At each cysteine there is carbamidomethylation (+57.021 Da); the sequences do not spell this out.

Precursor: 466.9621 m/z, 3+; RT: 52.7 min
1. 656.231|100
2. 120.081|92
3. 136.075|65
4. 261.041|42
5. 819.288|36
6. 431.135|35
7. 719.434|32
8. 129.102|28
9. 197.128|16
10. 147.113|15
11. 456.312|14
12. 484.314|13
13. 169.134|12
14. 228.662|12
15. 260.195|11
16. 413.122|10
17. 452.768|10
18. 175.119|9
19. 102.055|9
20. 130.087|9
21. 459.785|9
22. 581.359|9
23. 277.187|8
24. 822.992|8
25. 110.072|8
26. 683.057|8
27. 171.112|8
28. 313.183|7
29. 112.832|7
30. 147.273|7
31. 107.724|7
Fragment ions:
ion	m/z
y1	147.11
y2	260.20
y6	719.43
b4	484.31
b5	581.36
y1-H2O	129.10
y1-NH3	130.09
a4	456.31
internal AQL	313.18
Imm-E	102.06
Imm-F	120.08
Ranked matches:
  LKEIPVFAQLLK | highly likely
Modified residues: none
Chemical formula: C68H115N15O16
Monoisotopic mass: 1397.8646 Da
Bond coverage: 5 of 11
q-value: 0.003
Protein: Putative 26s proteasome subunit p55 (TGGT1_261210, A0A125YZG8)
Position in protein: 321-332
Neutral mass: 1397.864 Da
Residues whose order the peaks leave open: L1-I4, F7-L10

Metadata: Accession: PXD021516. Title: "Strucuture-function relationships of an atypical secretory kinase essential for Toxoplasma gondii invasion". Source organism: Toxoplasma gondii GT1. Protease: trypsin. These spectra were measured on Q Exactive Plus.